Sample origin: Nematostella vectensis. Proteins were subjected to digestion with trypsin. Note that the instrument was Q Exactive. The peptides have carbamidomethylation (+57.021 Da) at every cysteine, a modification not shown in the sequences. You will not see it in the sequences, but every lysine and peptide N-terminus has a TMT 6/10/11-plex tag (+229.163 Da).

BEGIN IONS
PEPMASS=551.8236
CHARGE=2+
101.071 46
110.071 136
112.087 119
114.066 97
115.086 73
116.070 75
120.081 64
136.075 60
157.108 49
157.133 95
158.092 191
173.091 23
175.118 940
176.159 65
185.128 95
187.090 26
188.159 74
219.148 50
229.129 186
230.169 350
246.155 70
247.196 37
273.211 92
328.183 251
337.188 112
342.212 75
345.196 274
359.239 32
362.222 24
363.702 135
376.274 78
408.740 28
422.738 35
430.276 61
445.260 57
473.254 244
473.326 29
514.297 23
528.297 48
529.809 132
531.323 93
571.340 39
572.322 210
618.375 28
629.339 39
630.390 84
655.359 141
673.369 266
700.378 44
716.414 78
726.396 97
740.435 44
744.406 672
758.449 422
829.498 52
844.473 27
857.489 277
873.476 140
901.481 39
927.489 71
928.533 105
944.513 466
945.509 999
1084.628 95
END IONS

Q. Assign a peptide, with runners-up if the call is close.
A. DQVTALAR 99%

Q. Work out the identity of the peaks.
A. 101.07 [immonium Q] | 112.09 [immonium R-NH3] | 157.11 [y1-H2O] | 157.13 [internal AL-CO] | 158.09 [y1-NH3] | 173.09 [internal TA] | 175.12 [y1] | 185.13 [internal AL] | 229.13 [y2-NH3] | 230.17 [intact tag] | 246.16 [y2] | 342.21 [y3-NH3] | 345.20 [b1] | 359.24 [y3] | 430.28 [y4] | 445.26 [a2] | 473.25 [b2] | 514.30 [y5-NH3] | 531.32 [y5] | 572.32 [b3] | 630.39 [y6] | 655.36 [b4-H2O] | 673.37 [b4] | 716.41 [a5] | 726.40 [b5-H2O] | 740.44 [y7-H2O] | 744.41 [b5] | 758.45 [y7] | 829.50 [a6] | 857.49 [b6] | 928.53 [b7]

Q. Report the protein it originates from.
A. Armadillo repeat-containing protein 3 (NEMVEDRAFT_v1g244371, A7SCU6), residues 672 to 679.

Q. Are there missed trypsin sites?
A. Zero missed sites.

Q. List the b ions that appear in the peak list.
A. b1, b2, b3, b4, b5, b6 and b7.